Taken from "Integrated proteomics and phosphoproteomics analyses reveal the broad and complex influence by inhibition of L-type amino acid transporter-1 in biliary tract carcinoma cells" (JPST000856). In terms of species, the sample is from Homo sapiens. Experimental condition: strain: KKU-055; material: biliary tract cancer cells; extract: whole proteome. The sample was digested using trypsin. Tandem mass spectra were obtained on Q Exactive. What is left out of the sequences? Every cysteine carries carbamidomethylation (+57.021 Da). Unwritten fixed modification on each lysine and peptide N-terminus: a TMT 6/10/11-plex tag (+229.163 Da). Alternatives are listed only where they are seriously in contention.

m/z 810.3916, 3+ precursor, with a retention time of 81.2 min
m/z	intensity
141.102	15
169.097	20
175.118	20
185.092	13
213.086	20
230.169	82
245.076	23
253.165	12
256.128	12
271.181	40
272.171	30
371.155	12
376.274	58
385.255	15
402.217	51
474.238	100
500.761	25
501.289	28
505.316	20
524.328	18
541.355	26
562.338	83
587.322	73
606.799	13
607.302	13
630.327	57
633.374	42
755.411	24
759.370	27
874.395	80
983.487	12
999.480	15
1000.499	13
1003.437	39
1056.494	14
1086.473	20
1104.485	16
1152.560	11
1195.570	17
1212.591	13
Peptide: GDVEEDETIPDSEQDIRPR (firm, 99%)
PTMs: only the fixed ones
Formula: C97[13C]4H162N27[15N]O41
Error: -1.1 ppm
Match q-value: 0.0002
Neutral mass: 2428.153 Da
Fragment matches:
175.12 → y1
272.17 → y2
541.36 → y4
271.18 → y4++
500.76 → y8++
1212.59 → y10
606.80 → y10++
402.22 → b2
501.29 → b3
630.33 → b4
759.37 → b5
874.40 → b6
1003.44 → b7
1104.49 → b8
524.33 → y4-NH3
983.49 → y8-NH3
1195.57 → y10-NH3
1086.47 → b8-H2O
185.09 → int(PD-CO)
213.09 → int(PD)
245.08 → int(ED)
230.17 → whole tag
607.30 → y10++ isotope